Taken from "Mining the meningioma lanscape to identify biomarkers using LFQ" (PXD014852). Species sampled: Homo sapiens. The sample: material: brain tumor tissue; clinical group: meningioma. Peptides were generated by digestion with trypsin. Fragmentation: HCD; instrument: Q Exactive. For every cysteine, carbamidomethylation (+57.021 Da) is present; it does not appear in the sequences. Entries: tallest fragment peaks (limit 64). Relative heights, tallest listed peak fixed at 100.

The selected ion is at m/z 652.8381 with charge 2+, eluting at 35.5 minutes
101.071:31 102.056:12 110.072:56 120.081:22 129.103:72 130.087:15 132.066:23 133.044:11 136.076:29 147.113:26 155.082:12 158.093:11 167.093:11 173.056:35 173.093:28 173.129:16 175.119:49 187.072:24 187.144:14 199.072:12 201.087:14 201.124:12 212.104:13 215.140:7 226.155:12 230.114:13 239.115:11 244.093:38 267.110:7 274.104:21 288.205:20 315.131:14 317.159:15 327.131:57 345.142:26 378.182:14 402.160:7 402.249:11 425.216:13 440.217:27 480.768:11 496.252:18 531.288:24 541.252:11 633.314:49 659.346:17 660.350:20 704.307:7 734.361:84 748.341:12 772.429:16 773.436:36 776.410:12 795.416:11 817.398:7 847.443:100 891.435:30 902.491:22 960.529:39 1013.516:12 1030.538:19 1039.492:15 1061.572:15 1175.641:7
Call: DGATILTHAYSR [99%]
PTMs: none | Molecular formula: C56H89N17O19 | Monoisotopic mass: 1303.6521 Da | Explained intensity: 54% | Backbone bonds with an ion: 9 of 11 | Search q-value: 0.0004 | Protein: Translation initiation factor eIF2B subunit alpha (EIF2B1, Q14232) | Residues: 121-132 | Protein's organism: Homo sapiens | Stretches of unproven order: D1-G2, Y10-S11
Fragment ions: Imm-H at 110.07; Imm-Y at 136.08; internal-AT-H2O at 155.08; y1-NH3 at 158.09; b2 at 173.06; internal-AT at 173.09; y1 at 175.12; internal-TI-CO at 187.14; internal-GAT-H2O at 212.10; internal-TI at 215.14; internal-GAT at 230.11; internal-TH at 239.12; b3 at 244.09; b4-H2O at 327.13; b4 at 345.14; y3 at 425.22; b5-H2O at 440.22; y8²⁺ at 480.77; y4 at 496.25; y9²⁺ at 531.29; y5 at 633.31; y6 at 734.36; y7 at 847.44; y8 at 960.53; y9 at 1061.57